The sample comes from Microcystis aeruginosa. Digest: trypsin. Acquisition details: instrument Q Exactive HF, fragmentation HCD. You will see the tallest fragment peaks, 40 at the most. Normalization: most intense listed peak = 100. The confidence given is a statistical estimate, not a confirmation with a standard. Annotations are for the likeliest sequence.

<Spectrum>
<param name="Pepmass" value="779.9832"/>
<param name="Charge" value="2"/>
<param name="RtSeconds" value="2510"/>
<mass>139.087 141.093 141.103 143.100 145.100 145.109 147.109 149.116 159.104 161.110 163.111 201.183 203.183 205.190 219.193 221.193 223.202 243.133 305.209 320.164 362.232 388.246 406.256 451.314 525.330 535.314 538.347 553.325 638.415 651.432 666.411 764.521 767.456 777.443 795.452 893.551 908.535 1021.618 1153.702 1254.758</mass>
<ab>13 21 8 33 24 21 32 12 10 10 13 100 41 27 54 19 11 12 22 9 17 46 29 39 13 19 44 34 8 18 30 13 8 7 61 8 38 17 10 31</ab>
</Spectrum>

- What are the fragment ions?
  451.314 y_1 +K[+304.2054] | 538.347 y_2 +S | 651.432 y_3 +L | 764.521 y_4 +L | 893.551 y_5 +E | 1153.702 y_7 +FL | 406.256 b_1 +[+304.2054]-T | 553.325 b_2 +F | 666.411 b_3 +L | 795.452 b_4 +E | 908.535 b_5 +L | 1021.618 b_6 +L | 535.314 b_2-H2O | 777.443 b_4-H2O | 525.330 a_2 | 638.415 a_3 | 767.456 a_4 | 305.209 intact tag

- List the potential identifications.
  [+304.2054]-TFLELLSK[+304.2054]
Match confidence: high, 99%
Alternatives: -

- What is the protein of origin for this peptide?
  Peptidase M61 (MAE_39100, B0JQ08), residues 308 to 315.

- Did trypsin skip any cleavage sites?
  None.

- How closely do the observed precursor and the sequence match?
  The expected m/z is 779.9869, making the error -4.7 ppm.